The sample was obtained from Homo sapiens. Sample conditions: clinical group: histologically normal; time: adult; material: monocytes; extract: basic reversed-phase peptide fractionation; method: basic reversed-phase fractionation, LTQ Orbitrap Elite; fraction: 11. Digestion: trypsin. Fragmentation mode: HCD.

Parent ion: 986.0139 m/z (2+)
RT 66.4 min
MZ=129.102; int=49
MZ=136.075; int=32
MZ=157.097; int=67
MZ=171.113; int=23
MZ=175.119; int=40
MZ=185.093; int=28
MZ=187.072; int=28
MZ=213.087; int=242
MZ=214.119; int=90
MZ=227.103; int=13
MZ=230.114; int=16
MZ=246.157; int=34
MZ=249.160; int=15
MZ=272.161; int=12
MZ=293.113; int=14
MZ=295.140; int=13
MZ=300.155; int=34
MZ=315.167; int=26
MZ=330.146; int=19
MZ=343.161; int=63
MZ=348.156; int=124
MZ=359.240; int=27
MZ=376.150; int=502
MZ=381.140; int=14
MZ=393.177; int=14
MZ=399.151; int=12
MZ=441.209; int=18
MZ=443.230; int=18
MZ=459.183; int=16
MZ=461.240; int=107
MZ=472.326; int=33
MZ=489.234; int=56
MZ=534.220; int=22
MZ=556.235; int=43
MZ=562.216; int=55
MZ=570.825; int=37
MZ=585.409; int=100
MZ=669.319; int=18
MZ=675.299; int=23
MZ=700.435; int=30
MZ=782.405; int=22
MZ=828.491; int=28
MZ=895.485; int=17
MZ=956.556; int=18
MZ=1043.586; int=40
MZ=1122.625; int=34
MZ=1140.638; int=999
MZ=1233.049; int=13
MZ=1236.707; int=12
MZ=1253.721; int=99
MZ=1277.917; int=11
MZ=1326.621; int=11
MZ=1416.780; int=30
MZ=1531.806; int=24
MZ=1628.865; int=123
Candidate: [Carbamyl]-LGEPDYIPSQQDILLAR (prob. 99%)
Modifications: carbamylation on the N-terminus
Monoisotopic mass: 1970.0109 Da
Cleavages seen: 16 of 16
Order taken from the database: none
Peak identities:
y10 1140.64
int. PDY 376.15
int. PD 213.09
y14 1628.87
int. YIPS 461.24
y5 585.41
y11 1253.72
b2 214.12
b1 157.10
b3 343.16
int. PDYI 489.23
a1 129.10
int. PSQQD 556.24
y9 1043.59
y1 175.12
y10++ 570.83
y2 246.16
y10-H2O 1122.63
y4 472.33
imm Y 136.08
y6 700.44
y12 1416.78
y7 828.49
int. GE 187.07
int. PS 185.09
y3 359.24
a3 315.17
y13 1531.81
int. PSQQ 441.21
y8 956.56
int. PSQQDI 669.32
int. SQQD 459.18
int. EP 227.10
int. GEPD 399.15
y11-NH3 1236.71